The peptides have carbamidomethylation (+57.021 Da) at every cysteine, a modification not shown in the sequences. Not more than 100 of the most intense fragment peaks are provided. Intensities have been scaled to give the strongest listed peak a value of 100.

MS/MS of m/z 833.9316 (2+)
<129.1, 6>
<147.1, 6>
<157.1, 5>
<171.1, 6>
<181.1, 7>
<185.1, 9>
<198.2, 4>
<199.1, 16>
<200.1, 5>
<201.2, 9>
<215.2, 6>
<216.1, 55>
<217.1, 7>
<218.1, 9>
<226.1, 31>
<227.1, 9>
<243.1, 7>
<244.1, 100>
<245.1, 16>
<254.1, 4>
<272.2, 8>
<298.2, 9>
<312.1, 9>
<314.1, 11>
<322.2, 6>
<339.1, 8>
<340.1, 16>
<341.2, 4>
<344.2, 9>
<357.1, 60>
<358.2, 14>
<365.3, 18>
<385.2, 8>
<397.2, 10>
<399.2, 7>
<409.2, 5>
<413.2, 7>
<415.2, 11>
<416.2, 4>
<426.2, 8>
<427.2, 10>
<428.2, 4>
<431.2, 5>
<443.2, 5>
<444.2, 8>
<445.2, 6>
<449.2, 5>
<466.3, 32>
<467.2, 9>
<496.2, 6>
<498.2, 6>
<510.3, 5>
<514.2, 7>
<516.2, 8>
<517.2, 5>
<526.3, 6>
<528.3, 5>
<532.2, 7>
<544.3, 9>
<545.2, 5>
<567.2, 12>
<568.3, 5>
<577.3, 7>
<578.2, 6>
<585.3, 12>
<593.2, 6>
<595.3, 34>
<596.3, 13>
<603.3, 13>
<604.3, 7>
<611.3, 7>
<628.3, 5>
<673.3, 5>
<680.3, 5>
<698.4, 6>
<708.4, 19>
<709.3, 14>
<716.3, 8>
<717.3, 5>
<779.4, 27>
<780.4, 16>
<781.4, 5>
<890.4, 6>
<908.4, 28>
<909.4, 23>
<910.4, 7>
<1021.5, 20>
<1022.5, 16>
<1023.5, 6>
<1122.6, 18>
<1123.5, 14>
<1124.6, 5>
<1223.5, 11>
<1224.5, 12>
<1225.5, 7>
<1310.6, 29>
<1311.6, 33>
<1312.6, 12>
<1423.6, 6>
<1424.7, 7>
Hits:
#1 NEISTTLEAIETFAK (confidence 0.99)
Calculated monoisotopic mass: 1665.8461 Da; Error: +1.5 ppm; Matched intensity: 58%; Bond coverage: 13 of 14; Protein: Glucose-6-phosphate isomerase (pgi, Q10XI2); Location: 85-99; Taxon: Trichodesmium erythraeum; Precursor neutral mass: 1665.849 Da
Marked peaks:
b2: 244.1
b3: 357.1
a2: 216.1
y5: 595.3
y4: 466.3
b2-18: 226.1
y12: 1310.6
y8: 908.4
y7: 779.4
y9: 1021.5
y6: 708.4
y3: 365.3
y10: 1122.6
y9 M+1: 1022.5
b3-17: 340.1
y7 M+1: 780.4
y10 M+1: 1123.5
b3 M+1: 358.2
y5 M+1: 596.3
y11-18^2: 603.3
y11: 1223.5
b4-17: 427.2
y2: 218.1
y4 M+1: 467.2
y2-17: 201.2
b4-18: 426.2
b3-18: 339.1
b4: 444.2
y5-18: 577.3
y1-18: 129.1
y1: 147.1
y13: 1423.6
y8-18: 890.4
b6-18: 628.3
b5-17: 528.3
y4-17: 449.2
b5: 545.2

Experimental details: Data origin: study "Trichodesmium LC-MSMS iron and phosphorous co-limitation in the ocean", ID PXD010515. Taxonomy: Trichodesmium erythraeum IMS101. Proteins were digested with trypsin. Data were collected on Orbitrap Fusion. Low-resolution MS/MS; allow 0.5 m/z on fragment masses.